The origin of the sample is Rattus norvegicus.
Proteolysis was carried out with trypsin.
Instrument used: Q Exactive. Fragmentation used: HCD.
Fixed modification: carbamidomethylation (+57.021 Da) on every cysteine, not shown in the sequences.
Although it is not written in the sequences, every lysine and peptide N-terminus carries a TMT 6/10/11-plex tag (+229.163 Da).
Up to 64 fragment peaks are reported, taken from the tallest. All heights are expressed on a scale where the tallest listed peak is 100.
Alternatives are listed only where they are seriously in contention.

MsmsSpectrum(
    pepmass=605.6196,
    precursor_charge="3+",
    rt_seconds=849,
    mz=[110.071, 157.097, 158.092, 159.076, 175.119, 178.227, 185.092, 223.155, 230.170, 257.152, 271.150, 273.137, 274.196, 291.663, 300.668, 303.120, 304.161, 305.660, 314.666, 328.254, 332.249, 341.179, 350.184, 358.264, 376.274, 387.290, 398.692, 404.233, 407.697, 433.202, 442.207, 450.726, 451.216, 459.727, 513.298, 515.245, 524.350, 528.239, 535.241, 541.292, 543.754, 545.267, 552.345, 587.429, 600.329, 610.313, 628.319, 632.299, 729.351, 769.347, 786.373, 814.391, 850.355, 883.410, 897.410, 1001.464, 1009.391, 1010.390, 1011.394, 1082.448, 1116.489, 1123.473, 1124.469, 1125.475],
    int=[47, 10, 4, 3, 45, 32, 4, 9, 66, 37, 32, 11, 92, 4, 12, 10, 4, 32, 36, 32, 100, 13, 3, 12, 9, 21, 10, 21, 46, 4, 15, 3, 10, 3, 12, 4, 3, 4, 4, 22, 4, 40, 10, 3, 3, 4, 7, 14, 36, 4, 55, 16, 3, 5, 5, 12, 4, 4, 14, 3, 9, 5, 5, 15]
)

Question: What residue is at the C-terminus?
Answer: R, that is, arginine.

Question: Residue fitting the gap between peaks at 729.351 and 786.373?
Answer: The interval measures 57.022 and matches glycine (G), residue mass 57.021.

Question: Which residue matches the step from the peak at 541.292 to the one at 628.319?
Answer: The gap equals 87.027 and corresponds to serine (S), which has a residue mass of 87.032.

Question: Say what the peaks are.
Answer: 175.119 (y1), 545.267 (y5), 273.137 (y5 2+), 632.299 (y6), 729.351 (y7), 786.373 (y8), 1001.464 (y10), 1116.489 (y11), 404.233 (b2), 541.292 (b3), 271.150 (b3 2+), 628.319 (b4), 314.666 (b4 2+), 350.184 (b5 2+), 814.391 (b6), 407.697 (b6 2+), 451.216 (b7 2+), 515.245 (b8 2+), 543.754 (b9 2+), 158.092 (y1-NH3), 528.239 (y5-NH3), 769.347 (y8-NH3), 897.410 (y9-NH3), 610.313 (b4-H2O), 305.660 (b4-H2O 2+), 341.179 (b5-H2O 2+), 398.692 (b6-H2O 2+), 883.410 (b7-H2O), 442.207 (b7-H2O 2+), 535.241 (b9-NH3 2+), 513.298 (a3), 600.329 (a4), 157.097 (int(PS-CO)), 159.076 (int(SA)), 185.092 (int(PS)), 110.071 (immonium H), 230.170 (tag ion)

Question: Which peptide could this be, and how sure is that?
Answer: SSHSADSQGPSPSADR (very high, 99%)

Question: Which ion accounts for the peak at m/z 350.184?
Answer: m/z 350.184 is b5 2+: the first 5 residues (SSHSA), charge 2+.

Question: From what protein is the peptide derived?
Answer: HPS4, biogenesis of lysosomal organelles complex 3 subunit 2 (Hps4, A0A8J8YPH6), residues 442 to 457.